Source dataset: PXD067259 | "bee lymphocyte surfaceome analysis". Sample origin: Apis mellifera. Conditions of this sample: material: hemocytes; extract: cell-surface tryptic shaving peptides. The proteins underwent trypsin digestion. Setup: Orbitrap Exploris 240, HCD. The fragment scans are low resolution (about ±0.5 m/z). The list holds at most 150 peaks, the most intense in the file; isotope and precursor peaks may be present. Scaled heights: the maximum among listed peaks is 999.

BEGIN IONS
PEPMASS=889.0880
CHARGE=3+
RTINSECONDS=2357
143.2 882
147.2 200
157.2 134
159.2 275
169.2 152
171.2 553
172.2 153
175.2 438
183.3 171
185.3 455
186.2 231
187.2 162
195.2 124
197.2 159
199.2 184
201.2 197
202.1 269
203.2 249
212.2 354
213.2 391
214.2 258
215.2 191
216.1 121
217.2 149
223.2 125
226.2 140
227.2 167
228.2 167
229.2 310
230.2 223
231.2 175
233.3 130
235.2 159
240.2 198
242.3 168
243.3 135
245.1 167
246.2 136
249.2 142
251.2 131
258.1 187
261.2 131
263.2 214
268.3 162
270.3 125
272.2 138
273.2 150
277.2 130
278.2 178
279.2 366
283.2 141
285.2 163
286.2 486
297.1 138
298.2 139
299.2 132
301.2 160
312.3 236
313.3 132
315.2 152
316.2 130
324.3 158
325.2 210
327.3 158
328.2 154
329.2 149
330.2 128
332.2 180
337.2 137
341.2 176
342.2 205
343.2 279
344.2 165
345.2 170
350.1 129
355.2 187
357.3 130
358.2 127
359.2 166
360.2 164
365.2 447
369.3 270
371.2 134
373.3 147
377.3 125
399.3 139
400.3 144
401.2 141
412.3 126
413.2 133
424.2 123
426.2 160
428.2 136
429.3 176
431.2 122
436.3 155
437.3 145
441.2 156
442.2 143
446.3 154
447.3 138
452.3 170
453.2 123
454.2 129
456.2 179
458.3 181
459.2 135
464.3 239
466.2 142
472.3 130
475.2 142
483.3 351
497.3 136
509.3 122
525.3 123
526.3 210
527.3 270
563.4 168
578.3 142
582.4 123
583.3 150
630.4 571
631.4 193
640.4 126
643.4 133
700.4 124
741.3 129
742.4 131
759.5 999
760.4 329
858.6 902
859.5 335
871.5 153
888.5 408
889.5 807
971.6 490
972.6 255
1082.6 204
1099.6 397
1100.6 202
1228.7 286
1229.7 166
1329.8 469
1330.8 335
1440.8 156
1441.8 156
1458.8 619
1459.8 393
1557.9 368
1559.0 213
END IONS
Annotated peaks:
* 175.2 = y1 +R
* 312.3 = y2 +H
* 369.3 = y3 +G
* 185.3 = y3^2
* 483.3 = y4 +N
* 630.4 = y5 +F
* 759.5 = y6 +E
* 858.6 = y7 +V
* 971.6 = y8 +L
* 1099.6 = y9 +Q
* 1228.7 = y10 +E
* 1329.8 = y11 +T
* 1458.8 = y12 +E
* 1557.9 = y13 +V
* 171.2 = b2 +GI
* 286.2 = b3 +D
* 373.3 = b4 +S
* 742.4 = y6-NH3
* 1082.6 = y9-NH3
* 355.2 = b4-H2O
* 143.2 = a2
* 631.4 = y5 M+1
* 760.4 = y6 M+1
* 859.5 = y7 M+1
* 972.6 = y8 M+1
* 1100.6 = y9 M+1
* 1229.7 = y10 M+1
* 1330.8 = y11 M+1
* 1459.8 = y12 M+1
* 1559.0 = y13 M+1
Assignment: GIDSTGNVSNYVETEQLVEFNGHR [almost certain, 99%]
Calculated monoisotopic mass: 2664.2416 Da
Precursor error: +0.2 ppm
Explained intensity: 36%
Cleavages seen: 16 of 23
From protein: Phosphatidylinositol-3-phosphatase SAC1 (411013, A0A7M7IFM9)
Residues: 230-253
Species: Apis mellifera